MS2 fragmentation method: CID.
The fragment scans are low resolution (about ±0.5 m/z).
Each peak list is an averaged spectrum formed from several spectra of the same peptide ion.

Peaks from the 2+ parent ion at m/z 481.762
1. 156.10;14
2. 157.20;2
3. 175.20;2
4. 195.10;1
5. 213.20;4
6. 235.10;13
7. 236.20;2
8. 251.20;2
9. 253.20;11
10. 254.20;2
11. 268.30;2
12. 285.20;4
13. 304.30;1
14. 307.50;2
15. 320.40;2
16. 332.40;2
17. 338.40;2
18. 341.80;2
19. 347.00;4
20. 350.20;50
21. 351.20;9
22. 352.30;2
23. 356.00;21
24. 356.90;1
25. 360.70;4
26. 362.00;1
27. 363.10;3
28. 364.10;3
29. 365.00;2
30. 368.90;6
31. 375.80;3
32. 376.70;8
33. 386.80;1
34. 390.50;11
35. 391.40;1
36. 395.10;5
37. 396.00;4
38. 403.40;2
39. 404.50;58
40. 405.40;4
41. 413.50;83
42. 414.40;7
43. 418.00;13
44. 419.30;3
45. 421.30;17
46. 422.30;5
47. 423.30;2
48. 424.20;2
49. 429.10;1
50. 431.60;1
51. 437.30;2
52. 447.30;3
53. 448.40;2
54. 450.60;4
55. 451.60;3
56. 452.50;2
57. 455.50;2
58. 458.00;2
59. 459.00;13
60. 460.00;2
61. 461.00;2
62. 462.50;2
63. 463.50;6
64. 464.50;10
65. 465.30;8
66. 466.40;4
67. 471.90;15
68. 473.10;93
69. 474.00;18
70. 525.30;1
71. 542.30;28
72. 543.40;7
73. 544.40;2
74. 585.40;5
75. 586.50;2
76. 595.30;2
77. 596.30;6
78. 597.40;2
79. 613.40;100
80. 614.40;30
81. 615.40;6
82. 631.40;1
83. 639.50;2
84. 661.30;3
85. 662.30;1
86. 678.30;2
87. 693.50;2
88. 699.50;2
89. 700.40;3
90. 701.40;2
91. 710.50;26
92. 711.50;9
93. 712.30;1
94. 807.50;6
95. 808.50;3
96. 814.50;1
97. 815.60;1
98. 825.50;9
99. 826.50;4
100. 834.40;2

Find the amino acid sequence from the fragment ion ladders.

The precursor ion at m/z 481.762 carries charge 2+, so its neutral mass is 961.509 Da.

Stepping through the y ions from the C-terminus, beginning from water plus a proton (19.018):
y1 156.10: +137.08 = H
y2 253.20: +97.10 = P
y3 350.20: +97.00 = P
y4 421.30: +71.10 = A
y6 678.30: +257.00 = a gap (could be A + W, or E + K/Q, or R + T, in either order)
y7 834.40: +156.10 = R
Difference between MH+ and the last y ion: 128.12 = K/Q

For the b series, read from the N-terminus and start from a proton (1.007):
b2 285.20: +284.19 = a gap (could be F + H, or H + M(+15.99), or K/Q + R, in either order)
b3 413.50: +128.30 = K/Q
b4 542.30: +128.80 = E
b5 613.40: +71.10 = A
b6 710.50: +97.10 = P
b7 807.50: +97.00 = P
Last b ion to MH+ minus water: 137.01 = H

The matched peptide reads KRQEAPPH and has a calculated mass of 961.509 Da. Telling K from Q takes more than these masses.

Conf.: very strong, 99%
Assignments:
y1: 156.10
y2-H2O: 235.10
y2: 253.20
b2-NH3: 268.30
b2: 285.20
y3: 350.20
y3 isotope: 351.20
b6²⁺: 356.00
b7²⁺: 404.50
b3: 413.50
b3 isotope: 414.40
y7²⁺: 418.00
y4: 421.30
y4 isotope: 422.30
parent-H2O²⁺: 473.10
b4: 542.30
b4 isotope: 543.40
a5: 585.40
b5-NH3: 596.30
b5-NH3 isotope: 597.40
b5: 613.40
b5 isotope: 614.40
y6: 678.30
b6-NH3: 693.50
b6: 710.50
b6 isotope: 711.50
b7: 807.50
b7 isotope: 808.50
y7: 834.40